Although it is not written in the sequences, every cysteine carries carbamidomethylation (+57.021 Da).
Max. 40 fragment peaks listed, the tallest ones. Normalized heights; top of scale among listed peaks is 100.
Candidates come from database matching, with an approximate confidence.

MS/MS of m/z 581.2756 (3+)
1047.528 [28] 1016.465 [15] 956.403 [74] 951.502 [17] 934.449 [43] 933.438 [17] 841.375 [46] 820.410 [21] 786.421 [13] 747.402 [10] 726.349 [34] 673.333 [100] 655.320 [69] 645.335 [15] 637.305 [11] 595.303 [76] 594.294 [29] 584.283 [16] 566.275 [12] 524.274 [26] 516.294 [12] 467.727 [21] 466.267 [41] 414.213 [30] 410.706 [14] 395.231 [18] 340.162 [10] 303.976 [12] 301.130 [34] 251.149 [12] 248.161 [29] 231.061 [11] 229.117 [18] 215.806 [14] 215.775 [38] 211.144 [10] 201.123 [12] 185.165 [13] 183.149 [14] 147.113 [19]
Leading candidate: YHISTAIDDMEAFTK - 99%
PTMs: none
Formula: C77H116N18O26S
Intensity explained: 65%
Cleavages seen: 11 of 14
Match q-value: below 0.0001
Protein: Deoxynucleoside triphosphate triphosphohydrolase SAMHD1 (SAMHD1, Q0VCA5)
Location: 396-410
Precursor neutral mass: 1740.805 Da
Assignments:
1047.528 [28][?] 1016.465 [15][b9+] 956.403 [74][y8+] 951.502 [17][?] 934.449 [43][?] 933.438 [17][?] 841.375 [46][y7+] 820.410 [21][?] 786.421 [13][b7+] 747.402 [10][?] 726.349 [34][y6+] 673.333 [100][b6+] 655.320 [69][b6-H2O+] 645.335 [15][a6+] 637.305 [11][?] 595.303 [76][y5+] 594.294 [29][?] 584.283 [16][b5-H2O+] 566.275 [12][?] 524.274 [26][?] 516.294 [12][?] 467.727 [21][?] 466.267 [41][y4+] 414.213 [30][b3+] 410.706 [14][?] 395.231 [18][y3+] 340.162 [10][?] 303.976 [12][?] 301.130 [34][b2+] 251.149 [12][internal-HI] 248.161 [29][y2+] 231.061 [11][internal-DD] 229.117 [18][internal-ID] 215.806 [14][?] 215.775 [38][?] 211.144 [10][?] 201.123 [12][internal-IS] 185.165 [13][?] 183.149 [14][?] 147.113 [19][y1+]

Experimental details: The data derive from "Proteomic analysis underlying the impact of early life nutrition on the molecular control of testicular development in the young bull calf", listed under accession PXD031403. Sample from Bos taurus. Experimental condition: material: testes parenchyma. Peptides were produced with trypsin as the protease. Recorded with HCD fragmentation (instrument: Q Exactive).